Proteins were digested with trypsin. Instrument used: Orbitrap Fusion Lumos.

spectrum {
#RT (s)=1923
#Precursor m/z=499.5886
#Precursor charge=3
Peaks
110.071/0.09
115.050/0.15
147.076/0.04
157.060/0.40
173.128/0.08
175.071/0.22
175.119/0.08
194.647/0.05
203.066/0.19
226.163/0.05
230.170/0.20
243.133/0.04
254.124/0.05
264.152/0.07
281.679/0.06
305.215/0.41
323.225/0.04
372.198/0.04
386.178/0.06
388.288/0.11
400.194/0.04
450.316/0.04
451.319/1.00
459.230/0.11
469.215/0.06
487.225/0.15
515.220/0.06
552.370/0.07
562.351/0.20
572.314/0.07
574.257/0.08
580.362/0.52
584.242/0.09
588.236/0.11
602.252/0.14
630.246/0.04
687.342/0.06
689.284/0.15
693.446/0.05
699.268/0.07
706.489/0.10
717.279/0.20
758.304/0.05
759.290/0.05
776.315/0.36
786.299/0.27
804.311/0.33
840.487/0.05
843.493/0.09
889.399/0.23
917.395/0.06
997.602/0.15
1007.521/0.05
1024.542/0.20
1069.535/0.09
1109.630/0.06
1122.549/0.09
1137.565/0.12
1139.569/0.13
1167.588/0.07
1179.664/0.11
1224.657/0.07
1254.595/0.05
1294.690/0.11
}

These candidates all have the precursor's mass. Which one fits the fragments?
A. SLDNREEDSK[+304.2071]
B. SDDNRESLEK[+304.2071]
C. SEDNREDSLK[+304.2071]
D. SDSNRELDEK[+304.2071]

B fits best. Matching b and y ions: 2 for A, 11 for B, 3 for C and 7 for D.

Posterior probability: 0.99
Fragment annotation: 451.319 (y_1), 580.362 (y_2), 305.215 (intact tag), 776.315 (a_7), 804.311 (b_7), 786.299 (b_7-H2O), 889.399 (a_8), 175.071 (a_2), 717.279 (b_6), 562.351 (y_2-H2O), 203.066 (b_2), 487.225 (internal NRES), 689.284 (a_6), 1294.690 (y_8), 1179.664 (y_7), 588.236 (b_5), 699.268 (b_6-H2O), 386.178 (internal DNR), 515.220 (internal DNRE), 281.679 (y_2-H2O^2), 917.395 (b_8), 226.163 (y_1^2), 693.446 (y_3), 400.194 (internal NRE), 243.133 (internal LE)